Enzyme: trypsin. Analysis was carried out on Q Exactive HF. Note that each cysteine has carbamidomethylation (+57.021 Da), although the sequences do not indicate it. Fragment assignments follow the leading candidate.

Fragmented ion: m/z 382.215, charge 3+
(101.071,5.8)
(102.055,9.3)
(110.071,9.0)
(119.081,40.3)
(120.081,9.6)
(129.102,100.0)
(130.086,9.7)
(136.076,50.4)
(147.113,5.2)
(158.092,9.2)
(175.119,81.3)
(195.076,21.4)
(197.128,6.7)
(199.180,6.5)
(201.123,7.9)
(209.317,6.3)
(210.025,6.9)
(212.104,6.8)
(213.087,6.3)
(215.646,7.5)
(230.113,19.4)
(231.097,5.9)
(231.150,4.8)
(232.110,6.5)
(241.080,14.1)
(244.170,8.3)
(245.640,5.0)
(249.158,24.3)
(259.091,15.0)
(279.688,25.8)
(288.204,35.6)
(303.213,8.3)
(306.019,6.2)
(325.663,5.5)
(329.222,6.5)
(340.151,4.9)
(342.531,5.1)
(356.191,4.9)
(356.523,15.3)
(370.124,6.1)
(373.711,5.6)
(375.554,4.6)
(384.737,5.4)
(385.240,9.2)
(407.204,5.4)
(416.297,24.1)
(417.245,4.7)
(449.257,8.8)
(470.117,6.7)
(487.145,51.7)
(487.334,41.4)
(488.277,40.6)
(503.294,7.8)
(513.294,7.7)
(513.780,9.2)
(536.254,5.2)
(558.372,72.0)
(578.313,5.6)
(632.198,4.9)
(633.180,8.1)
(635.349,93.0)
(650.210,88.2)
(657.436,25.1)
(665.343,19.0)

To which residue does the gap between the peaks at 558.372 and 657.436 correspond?
Measured gap 99.064 versus residue mass 99.068: a match to valine (V).

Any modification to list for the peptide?
No modification to report.

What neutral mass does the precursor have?
1143.623 Da; that is (m/z − 1.00728) times 3.

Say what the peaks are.
101.071 = immonium Q; 102.055 = immonium E; 158.092 = y1-NH3+; 175.119 = y1+; 212.104 = b2-H2O+; 213.087 = b2-NH3+; 230.113 = b2+; 244.170 = y4++; 279.688 = y5++; 303.213 = y2+; 329.222 = y6++; 384.737 = y7-H2O++; 416.297 = y3+; 449.257 = y8-H2O++; 487.334 = y4+; 513.294 = y9-H2O++; 513.780 = y9-NH3++; 558.372 = y5+; 657.436 = y6+

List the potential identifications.
TQEEVAALKR
Conf.: 99%

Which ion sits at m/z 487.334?
That's y4+ at m/z 487.334, in other words the last 4 residues (ALKR), charge 1+.